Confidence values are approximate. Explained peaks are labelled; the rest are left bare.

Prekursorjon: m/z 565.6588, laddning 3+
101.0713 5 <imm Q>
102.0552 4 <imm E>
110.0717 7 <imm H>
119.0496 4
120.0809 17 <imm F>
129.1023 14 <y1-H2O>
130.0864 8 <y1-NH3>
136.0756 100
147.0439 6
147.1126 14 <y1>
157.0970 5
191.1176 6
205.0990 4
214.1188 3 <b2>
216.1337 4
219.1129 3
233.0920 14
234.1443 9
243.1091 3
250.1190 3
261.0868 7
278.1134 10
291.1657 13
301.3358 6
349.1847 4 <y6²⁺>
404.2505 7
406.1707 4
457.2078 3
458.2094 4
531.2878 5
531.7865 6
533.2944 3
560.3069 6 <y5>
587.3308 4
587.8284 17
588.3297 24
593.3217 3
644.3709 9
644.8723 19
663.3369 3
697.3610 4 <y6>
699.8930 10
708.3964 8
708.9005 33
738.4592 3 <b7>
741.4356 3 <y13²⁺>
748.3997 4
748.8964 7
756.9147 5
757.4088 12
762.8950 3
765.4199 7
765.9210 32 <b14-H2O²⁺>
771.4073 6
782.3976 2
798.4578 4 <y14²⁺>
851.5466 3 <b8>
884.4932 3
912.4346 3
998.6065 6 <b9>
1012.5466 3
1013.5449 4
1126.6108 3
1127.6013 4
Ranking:
* VNLARLALFHVEQGK - 99%
Elemental formula: C77H127N23O20 | Mass error: -4.8 ppm | Share of listed intensity explained: 24% | Backbone bonds with an ion: 7 of 14 | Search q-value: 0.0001 | Protein: Isoaspartyl peptidase/L-asparaginase (Asrgl1, Q8C0M9) | Neutral mass: 1693.955 Da
Likely co-fragmented peptide: YNQILRIEEELGSK (3+), giving y2 234.1443 | b2 278.1134 | y3 291.1657 | y4 404.2505 | b3 406.1707 | y5 533.2944

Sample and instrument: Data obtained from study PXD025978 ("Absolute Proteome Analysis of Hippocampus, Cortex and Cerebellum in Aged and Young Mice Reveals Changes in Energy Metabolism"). The sample originates from Mus musculus. Recorded for this sample: strain: C57BL/10J; extract: SDS lysate, MED FASP LysC and trypsin digest. Digestion protease: trypsin. Fragmentation by HCD; spectra measured on Q Exactive HF.